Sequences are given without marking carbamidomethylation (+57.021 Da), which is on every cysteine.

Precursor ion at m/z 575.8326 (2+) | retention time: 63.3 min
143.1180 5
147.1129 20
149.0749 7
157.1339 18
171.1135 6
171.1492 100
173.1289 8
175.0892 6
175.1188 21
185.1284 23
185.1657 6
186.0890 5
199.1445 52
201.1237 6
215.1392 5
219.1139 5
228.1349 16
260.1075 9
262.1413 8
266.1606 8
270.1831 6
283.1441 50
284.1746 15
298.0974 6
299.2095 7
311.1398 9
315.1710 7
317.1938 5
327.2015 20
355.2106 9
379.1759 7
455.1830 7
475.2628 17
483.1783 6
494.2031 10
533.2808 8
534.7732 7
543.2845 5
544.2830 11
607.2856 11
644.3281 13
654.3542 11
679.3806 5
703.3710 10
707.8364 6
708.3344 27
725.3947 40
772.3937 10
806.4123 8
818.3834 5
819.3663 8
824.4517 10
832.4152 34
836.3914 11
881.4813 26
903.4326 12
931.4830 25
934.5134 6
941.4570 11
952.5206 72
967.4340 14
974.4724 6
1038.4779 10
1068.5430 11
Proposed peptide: VVAGVAS(fo)ALAHK (85%); something else (15%)
Chemical formula: C51H87N15O15 | Bonds covered: 8 of 11 | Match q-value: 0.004
Matched peaks:
143.1180 5 int. VA-CO
147.1129 20 y1
149.0749 7 ?
157.1339 18 int. AL-CO
171.1135 6 int. VA
171.1492 100 a2
173.1289 8 ?
175.0892 6 ?
175.1188 21 ?
185.1284 23 int. AL
185.1657 6 ?
186.0890 5 ?
199.1445 52 b2
201.1237 6 ?
215.1392 5 ?
219.1139 5 ?
228.1349 16 int. VAG
260.1075 9 ?
262.1413 8 ?
266.1606 8 y2-H2O
270.1831 6 b3
283.1441 50 ?
284.1746 15 y2
298.0974 6 ?
299.2095 7 a4
311.1398 9 ?
315.1710 7 ?
317.1938 5 ?
327.2015 20 b4
355.2106 9 y3
379.1759 7 ?
455.1830 7 ?
475.2628 17 ?
483.1783 6 ?
494.2031 10 ?
533.2808 8 ?
534.7732 7 ?
543.2845 5 ?
544.2830 11 ?
607.2856 11 ?
644.3281 13 ?
654.3542 11 y6
679.3806 5 ?
703.3710 10 ?
707.8364 6 ?
708.3344 27 ?
725.3947 40 y7
772.3937 10 ?
806.4123 8 ?
818.3834 5 ?
819.3663 8 ?
824.4517 10 y8
832.4152 34 ?
836.3914 11 ?
881.4813 26 y9
903.4326 12 ?
931.4830 25 ?
934.5134 6 y10-H2O
941.4570 11 ?
952.5206 72 y10
967.4340 14 ?
974.4724 6 ?
1038.4779 10 ?
1068.5430 11 ?

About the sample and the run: Sample organism: Rattus norvegicus. The sample: strain: Sprague-Dawley; material: liver; treatment: none (standard diet alone); dose: 0 mg/kg body weight; medium: standard diet; time: 12 weeks. The peptides result from digestion with trypsin. The spectra come from Q Exactive, and fragmentation was by HCD.